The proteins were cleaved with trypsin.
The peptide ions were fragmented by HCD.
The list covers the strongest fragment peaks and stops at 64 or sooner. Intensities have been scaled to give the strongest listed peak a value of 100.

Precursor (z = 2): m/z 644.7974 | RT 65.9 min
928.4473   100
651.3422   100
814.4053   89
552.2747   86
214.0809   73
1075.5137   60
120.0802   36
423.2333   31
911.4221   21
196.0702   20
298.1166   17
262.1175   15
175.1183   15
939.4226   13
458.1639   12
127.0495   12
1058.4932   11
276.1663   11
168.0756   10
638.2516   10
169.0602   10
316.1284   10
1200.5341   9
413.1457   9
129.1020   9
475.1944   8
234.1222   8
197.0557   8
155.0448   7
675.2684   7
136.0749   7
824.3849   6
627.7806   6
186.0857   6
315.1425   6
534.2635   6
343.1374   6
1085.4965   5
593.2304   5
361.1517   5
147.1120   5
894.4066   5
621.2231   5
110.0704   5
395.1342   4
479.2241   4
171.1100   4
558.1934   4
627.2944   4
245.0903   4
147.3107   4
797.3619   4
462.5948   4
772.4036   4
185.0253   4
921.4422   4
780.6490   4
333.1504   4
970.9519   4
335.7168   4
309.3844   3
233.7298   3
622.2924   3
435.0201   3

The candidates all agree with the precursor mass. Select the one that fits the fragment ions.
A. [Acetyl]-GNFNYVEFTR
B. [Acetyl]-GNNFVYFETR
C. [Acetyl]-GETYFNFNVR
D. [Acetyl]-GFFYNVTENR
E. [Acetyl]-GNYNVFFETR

Which one? A, [Acetyl]-GNFNYVEFTR. Number of matched b and y ions: 12 for A, 7 for B, 1 for C, 1 for D and 5 for E.

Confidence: confident, 99%
Assignments:
mz,ion
175.1183,y1
276.1663,y2
423.2333,y3
552.2747,y4
651.3422,y5
814.4053,y6
928.4473,y7
1075.5137,y8
214.0809,b2
361.1517,b3
475.1944,b4
638.2516,b5
534.2635,y4-H2O
911.4221,y7-NH3
1058.4932,y8-NH3
196.0702,b2-H2O
197.0557,b2-NH3
343.1374,b3-H2O
458.1639,b4-NH3
621.2231,b5-NH3
186.0857,a2
333.1504,a3
234.1222,int(NF-CO)
262.1175,int(NF)
120.0802,immonium F
136.0749,immonium Y